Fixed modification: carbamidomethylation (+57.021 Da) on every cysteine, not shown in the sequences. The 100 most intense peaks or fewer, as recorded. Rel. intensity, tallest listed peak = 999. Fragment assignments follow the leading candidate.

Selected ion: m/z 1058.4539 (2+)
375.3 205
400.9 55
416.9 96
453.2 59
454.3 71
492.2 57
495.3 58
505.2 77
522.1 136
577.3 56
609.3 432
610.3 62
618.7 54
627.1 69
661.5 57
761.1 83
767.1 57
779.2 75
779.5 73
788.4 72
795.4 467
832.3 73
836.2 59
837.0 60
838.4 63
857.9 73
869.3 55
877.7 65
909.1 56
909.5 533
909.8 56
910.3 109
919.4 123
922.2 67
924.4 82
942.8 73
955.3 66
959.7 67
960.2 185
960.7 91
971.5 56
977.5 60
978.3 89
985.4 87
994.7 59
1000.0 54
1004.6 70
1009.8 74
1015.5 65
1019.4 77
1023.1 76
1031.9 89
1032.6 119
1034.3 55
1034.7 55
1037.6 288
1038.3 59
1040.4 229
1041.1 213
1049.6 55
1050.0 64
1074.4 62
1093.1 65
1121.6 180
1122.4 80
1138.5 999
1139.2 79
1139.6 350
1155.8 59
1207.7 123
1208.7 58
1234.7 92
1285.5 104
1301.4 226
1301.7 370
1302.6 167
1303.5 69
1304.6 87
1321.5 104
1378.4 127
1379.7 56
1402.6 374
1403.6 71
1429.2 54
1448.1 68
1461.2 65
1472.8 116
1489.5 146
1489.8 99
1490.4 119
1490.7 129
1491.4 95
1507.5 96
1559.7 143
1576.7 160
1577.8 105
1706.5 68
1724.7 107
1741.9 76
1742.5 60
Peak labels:
mz,ion
375.3,y_3
609.3,y_5
795.4,y_7
909.5,y_8
1037.6,y_9
1138.5,y_10
1301.7,y_11
1402.6,y_12
1489.8,y_13
1576.7,y_14
919.4,y_17(2+)
453.2,b_4
627.1,b_6
978.3,b_9
1207.7,b_11
1321.5,b_12
1378.4,b_13
1507.5,b_14
505.2,y_4-NH3
1019.4,y_9-H2O
1559.7,y_14-NH3
1304.6,b_12-NH3
1724.7,b_16-NH3
522.1,b_5-H2O or y_4
1049.6,precursor-H2O(2+)
610.3,y_5 13C
1208.7,b_11 13C
1302.6,y_11 13C
1403.6,y_12 13C
1577.8,y_14 13C
Best candidate: YDSSSSSTYTQNGESFSLR
Posterior probability: 99%
Elemental formula: C88H130N24O37
Precursor error: -4.5 ppm
Backbone bonds with an ion: 13 of 18
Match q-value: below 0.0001
From protein: Peptidase A1 domain-containing protein (AB1Y20_022885, A0AB34JC65)
Neutral mass: 2114.893 Da

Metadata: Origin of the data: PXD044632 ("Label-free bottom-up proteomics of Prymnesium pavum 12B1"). Taxon: Prymnesium parvum. Recorded for this sample: strain: 12B1; material: lyophilized cell pellet; extract: tryptic peptides (urea/SDS lysate). Protease: trypsin. The fragmentation method was CID, and the measurements were made on Orbitrap Fusion. Expect fragment mass errors of up to 0.5 m/z.